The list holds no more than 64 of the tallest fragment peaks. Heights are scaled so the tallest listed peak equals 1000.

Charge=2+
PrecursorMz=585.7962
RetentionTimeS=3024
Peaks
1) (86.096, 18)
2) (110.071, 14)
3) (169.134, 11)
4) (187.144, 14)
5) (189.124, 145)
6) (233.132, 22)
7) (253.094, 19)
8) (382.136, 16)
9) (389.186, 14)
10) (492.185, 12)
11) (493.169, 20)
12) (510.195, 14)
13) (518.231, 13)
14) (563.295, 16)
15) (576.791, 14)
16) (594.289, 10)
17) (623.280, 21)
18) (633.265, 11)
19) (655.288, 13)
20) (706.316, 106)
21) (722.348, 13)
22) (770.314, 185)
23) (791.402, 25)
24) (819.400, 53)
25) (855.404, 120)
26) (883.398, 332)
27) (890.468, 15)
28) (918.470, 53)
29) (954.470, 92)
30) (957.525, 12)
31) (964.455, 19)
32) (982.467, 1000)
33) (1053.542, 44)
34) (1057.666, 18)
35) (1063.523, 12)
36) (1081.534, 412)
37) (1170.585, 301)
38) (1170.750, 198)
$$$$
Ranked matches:
  M(ox)LQEHDLVVA: almost certain
Mass error: +2.4 ppm
Cleavages seen: 7 of 9
Measured neutral mass: 1169.578 Da
Peak annotations:
189.12	y2
389.19	b3
518.23	b4
655.29	b5
770.31	b6
883.40	b7
982.47	b8
1081.53	b9
706.32	b6-CH4SO
819.40	b7-CH4SO
918.47	b8-CH4SO
964.46	b8-H2O
1063.52	b9-H2O
233.13	a2
855.40	a7
954.47	a8
1053.54	a9
576.79	precursor-H2O^2
1170.59	precursor
253.09	internal HD
382.14	internal EHD
510.20	internal QEHD
86.10	L/I immonium
110.07	H immonium

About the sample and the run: The sample under study is from Homo sapiens. Recorded for this sample: run type: fraction series; strain: SK-N-MC expressing HLA-A*02:01; material: cells; health: Ewing sarcoma; treatment: untreated; extract: HLA class I peptides (bb7.2 immunoprecipitation); fraction: 9. Digestion: none; peptides measured without protease treatment. The instrument was Orbitrap Fusion.